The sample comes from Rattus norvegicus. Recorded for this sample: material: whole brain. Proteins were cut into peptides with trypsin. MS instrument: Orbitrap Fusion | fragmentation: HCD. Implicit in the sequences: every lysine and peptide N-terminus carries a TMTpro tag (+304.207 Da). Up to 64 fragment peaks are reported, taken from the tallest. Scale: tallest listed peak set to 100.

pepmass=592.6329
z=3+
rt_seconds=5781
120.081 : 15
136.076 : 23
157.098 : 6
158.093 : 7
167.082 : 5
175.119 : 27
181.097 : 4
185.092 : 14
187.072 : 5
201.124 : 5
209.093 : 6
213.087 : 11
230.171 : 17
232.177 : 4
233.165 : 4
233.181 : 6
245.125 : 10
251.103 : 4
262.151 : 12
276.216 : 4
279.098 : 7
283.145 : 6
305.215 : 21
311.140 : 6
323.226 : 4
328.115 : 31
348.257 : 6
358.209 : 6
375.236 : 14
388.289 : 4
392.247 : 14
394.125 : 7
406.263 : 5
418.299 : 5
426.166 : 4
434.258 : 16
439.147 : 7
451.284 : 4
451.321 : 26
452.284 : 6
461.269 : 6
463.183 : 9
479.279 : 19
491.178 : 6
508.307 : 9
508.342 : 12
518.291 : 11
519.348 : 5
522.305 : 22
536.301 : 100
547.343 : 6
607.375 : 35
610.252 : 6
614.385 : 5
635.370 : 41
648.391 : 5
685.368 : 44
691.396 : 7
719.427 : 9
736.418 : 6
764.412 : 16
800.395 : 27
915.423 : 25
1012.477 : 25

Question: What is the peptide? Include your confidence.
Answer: SSGVEPDDYFLSR, 0.99

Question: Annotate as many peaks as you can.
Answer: F immonium (120.081), Y immonium (136.076), int GV (157.098), y1-17 (158.093), y1 (175.119), int PD-28 (185.092), int LS (201.124), int PD (213.087), y2-17 (245.125), int DY-28 (251.103), y2 (262.151), int DY (279.098), int YF-28 (283.145), whole tag (305.215), int YF (311.140), int PDD (328.115), y3-17 (358.209), y3 (375.236), b1 (392.247), int DDY (394.125), int DYF (426.166), a2 (451.284), b2-18 (461.269), b2 (479.279), int PDDY (491.178), a3 (508.307), b3-18 (518.291), y4 (522.305), b3 (536.301), a4 (607.375), b4 (635.370), y5 (685.368), a5 (736.418), b5 (764.412), y6 (800.395), y7 (915.423), y8 (1012.477)

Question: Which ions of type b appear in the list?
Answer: b1, b2, b3, b4 and b5.